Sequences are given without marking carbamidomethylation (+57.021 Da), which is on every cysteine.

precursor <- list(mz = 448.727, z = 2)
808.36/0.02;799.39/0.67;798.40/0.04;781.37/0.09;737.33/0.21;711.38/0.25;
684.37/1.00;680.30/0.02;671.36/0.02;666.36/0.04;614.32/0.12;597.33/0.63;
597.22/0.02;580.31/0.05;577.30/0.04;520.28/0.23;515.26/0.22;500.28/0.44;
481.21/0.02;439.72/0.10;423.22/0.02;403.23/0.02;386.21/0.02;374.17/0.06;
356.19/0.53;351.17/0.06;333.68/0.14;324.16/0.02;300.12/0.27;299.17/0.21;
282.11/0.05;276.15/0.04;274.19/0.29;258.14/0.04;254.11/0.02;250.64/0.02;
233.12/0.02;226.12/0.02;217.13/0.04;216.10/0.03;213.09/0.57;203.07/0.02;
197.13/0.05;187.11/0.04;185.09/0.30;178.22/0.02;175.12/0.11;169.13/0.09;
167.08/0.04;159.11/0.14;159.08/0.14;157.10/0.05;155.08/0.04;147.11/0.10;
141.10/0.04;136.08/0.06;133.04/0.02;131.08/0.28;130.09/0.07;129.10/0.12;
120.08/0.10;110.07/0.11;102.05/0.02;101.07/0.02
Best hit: PDSPPEVR
ID confidence: high
Mods: none; Calculated monoisotopic mass: 895.4399 Da; Share of listed intensity explained: 59%; Cleavages seen: 7 of 7; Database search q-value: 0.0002; Precursor neutral mass: 895.439 Da
Fragment assignments: 175.12 = y1; 274.19 = y2; 403.23 = y3; 500.28 = y4; 250.64 = y4^2+; 597.33 = y5; 299.17 = y5^2+; 684.37 = y6; 799.39 = y7; 213.09 = b2; 300.12 = b3; 580.31 = y5-NH3; 666.36 = y6-H2O; 333.68 = y6-H2O^2+; 781.37 = y7-H2O; 282.11 = b3-H2O; 185.09 = a2; 439.72 = precursor-H2O^2+; 203.07 = int(DS); 324.16 = int(PPE); 423.22 = int(PPEV); 102.05 = Imm-E

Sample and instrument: Conditions of this sample: run type: standard; material: synthetic tryptic peptide pool. The fragmentation method was HCD, and the measurements were made on Orbitrap Fusion ETD. Sample: chemically synthesised peptides.